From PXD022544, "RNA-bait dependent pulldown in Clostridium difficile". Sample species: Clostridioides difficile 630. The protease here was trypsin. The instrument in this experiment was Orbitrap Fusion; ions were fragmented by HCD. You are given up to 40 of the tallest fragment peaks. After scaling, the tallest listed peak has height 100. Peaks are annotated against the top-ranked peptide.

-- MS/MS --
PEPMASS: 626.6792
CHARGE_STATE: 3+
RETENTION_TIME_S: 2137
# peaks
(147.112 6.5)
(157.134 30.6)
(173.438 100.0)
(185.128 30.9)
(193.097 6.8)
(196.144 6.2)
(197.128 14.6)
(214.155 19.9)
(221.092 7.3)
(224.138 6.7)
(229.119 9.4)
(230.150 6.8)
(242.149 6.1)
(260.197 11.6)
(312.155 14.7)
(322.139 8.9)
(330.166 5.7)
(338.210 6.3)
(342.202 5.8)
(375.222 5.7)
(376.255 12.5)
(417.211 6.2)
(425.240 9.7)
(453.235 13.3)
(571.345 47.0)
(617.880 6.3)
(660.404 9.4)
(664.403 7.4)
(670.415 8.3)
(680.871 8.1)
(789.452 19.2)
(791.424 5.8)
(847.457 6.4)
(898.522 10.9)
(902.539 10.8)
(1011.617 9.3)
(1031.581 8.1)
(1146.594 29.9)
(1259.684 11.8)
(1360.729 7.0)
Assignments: y1 at 147.112 | a2 at 157.134 | b2 at 185.128 | internal ALG at 242.149 | internal TLD-H2O at 312.155 | internal GYT at 322.139 | internal TLD at 330.166 | y3 at 376.255 | y6 at 660.404 | y12^2+ at 680.871 | y7 at 789.452 | b8 at 847.457 | y8 at 902.539 | y9 at 1031.581 | y10 at 1146.594 | y11 at 1259.684 | y12 at 1360.729
What it could be:
1) IALGYTLDEIENAVTKK (99%)
Calculated monoisotopic mass: 1877.0146 Da
Precursor mass error: +0.6 ppm
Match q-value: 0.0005